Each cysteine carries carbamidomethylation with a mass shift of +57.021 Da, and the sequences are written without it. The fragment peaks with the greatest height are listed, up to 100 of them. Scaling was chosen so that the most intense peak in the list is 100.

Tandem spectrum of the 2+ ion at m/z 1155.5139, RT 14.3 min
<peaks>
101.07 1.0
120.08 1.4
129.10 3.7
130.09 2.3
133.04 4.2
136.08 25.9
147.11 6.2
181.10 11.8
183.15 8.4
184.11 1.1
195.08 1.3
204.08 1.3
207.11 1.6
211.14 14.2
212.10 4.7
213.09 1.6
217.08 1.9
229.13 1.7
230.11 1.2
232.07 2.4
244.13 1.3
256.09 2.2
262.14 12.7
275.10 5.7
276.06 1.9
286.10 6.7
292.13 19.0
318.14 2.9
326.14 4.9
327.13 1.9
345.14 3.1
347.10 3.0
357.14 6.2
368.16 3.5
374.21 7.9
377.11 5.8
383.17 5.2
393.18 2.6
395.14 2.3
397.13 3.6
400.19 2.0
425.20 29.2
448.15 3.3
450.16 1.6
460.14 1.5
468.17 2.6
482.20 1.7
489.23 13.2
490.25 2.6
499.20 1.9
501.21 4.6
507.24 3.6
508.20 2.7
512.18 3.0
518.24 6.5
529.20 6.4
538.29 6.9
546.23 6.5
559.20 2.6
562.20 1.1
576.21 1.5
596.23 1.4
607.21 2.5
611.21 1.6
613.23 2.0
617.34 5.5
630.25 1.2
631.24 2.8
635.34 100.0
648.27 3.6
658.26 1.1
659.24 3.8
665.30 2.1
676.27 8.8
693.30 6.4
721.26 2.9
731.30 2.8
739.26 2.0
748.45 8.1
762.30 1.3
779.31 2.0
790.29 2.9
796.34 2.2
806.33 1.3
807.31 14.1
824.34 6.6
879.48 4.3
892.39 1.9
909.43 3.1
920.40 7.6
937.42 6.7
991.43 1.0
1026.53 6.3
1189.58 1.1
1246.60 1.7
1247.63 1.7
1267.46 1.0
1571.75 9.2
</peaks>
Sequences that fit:
- YQTDCAPNNGYFMIPLYDK	99%
Modified residues: only the fixed ones; Error: -0.0 ppm; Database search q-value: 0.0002; Measured neutral mass: 2309.013 Da
Fragment matches:
  147.11 y1
  262.14 y2
  425.20 y3
  538.29 y4
  635.34 y5
  879.48 y7
  1026.53 y8
  1189.58 y9
  1246.60 y10
  1571.75 y13
  292.13 b2
  393.18 b3
  508.20 b4
  739.26 b6
  129.10 y1-H2O
  130.09 y1-NH3
  244.13 y2-H2O
  617.34 y5-H2O
  275.10 b2-NH3
  721.26 b6-H2O
  1267.46 b11-NH3
  183.15 int(IP-CO)
  184.11 int(PN-CO)
  204.08 int(CA-CO)
  211.14 int(IP)
  212.10 int(PN)
  217.08 int(TD)
  230.11 int(QT)
  232.07 int(CA)
  276.06 int(DC)
  326.14 int(PNN)
  327.13 int(QTD-H2O)
  345.14 int(QTD)
  347.10 int(DCA)
  368.16 int(GYF)
  374.21 int(PLY)
  377.11 int(TDC)
  383.17 int(PNNG)
  448.15 int(TDCA)
  482.20 int(NGYF)
  489.23 int(PLYD)
  499.20 int(GYFM)
  546.23 int(PNNGY)
  693.30 int(PNNGYF)
  101.07 immonium Q
  120.08 immonium F
  133.04 immonium C(cam)
  136.08 immonium Y

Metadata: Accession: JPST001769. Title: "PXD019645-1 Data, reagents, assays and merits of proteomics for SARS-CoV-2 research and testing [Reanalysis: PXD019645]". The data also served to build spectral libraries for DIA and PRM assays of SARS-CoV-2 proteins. The protein sample was treated with trypsin for digestion. What were the spectra measured on? Orbitrap Fusion Lumos.